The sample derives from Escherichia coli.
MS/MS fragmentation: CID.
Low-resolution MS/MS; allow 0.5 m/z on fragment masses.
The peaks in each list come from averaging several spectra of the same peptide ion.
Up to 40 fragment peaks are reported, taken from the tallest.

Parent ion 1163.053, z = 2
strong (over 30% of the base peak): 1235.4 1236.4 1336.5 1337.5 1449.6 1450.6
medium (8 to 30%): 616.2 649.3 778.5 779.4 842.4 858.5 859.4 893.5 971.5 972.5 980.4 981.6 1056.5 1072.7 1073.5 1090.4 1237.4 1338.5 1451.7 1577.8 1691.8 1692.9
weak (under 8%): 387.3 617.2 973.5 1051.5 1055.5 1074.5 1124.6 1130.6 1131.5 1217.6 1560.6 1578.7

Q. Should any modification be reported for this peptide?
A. The answer is no.

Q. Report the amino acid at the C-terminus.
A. Arginine [R].

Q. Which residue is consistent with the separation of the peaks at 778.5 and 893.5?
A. It works out to 115.0, which fits aspartate (D) (residue mass 115.0).

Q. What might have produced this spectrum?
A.
1. EGVYNANQLTSPASDEFDLVR: high

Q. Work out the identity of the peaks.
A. 387.3 = y_3+, 649.3 = y_5+, 778.5 = y_6+, 893.5 = y_7+, 980.4 = y_8+, 1051.5 = y_9+, 1235.4 = y_11+, 1336.5 = y_12+, 1449.6 = y_13+, 1577.8 = y_14+, 1691.8 = y_15+, 1090.4 = b_10+, 1130.6 = y_10-H2O+, 1217.6 = y_11-H2O+, 1560.6 = y_14-NH3+, 616.2 = b_6-H2O+, 858.5 = b_8-H2O+, 859.4 = b_8-NH3+, 971.5 = b_9-H2O+, 1073.5 = b_10-NH3+, 779.4 = y_6+ isotope, 981.6 = y_8+ isotope, 1074.5 = b_10-NH3+ isotope, 1236.4 = y_11+ isotope, 1337.5 = y_12+ isotope, 1450.6 = y_13+ isotope, 1578.7 = y_14+ isotope, 1692.9 = y_15+ isotope

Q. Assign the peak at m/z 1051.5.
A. m/z 1051.5: y_9+, the last 9 residues (ASDEFDLVR), charge 1+.